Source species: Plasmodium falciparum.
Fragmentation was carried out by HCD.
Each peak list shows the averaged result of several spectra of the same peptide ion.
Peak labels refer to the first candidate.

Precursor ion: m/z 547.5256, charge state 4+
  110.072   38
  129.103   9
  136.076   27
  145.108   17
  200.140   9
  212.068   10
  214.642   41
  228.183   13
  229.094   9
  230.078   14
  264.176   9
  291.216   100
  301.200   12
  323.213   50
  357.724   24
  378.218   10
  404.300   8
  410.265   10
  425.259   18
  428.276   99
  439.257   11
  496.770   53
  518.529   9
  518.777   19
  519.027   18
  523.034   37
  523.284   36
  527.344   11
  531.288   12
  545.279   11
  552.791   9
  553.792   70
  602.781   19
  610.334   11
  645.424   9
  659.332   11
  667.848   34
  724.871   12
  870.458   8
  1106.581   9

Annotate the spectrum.
291.22: y1, 428.28: y2, 214.64: y2++, 527.34: y3, 264.18: y3++, 378.22: y5++, 870.46: y6, 645.42: b3, 323.21: b3++, 602.78: b7++, 410.27: y2-H2O, 357.72: b4-H3PO4++, 439.26: b5-H3PO4++, 496.77: b6-H3PO4++, 1106.58: b7-H3PO4, 553.79: b7-H3PO4++, 610.33: b8-H3PO4++, 667.85: b9-H3PO4++, 724.87: b10-H3PO4++, 523.03: precursor-H3PO4++++, 229.09: internal NN, 230.08: internal DN, 110.07: immonium H, 136.08: immonium Y, 145.11: intact tag, 523.28: precursor-H3PO4++++ isotope

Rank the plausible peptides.
[+144.1021]-K[+144.1021]IDS[+79.9663]YDNIDNNVHK[+144.1021] - near certain, 99%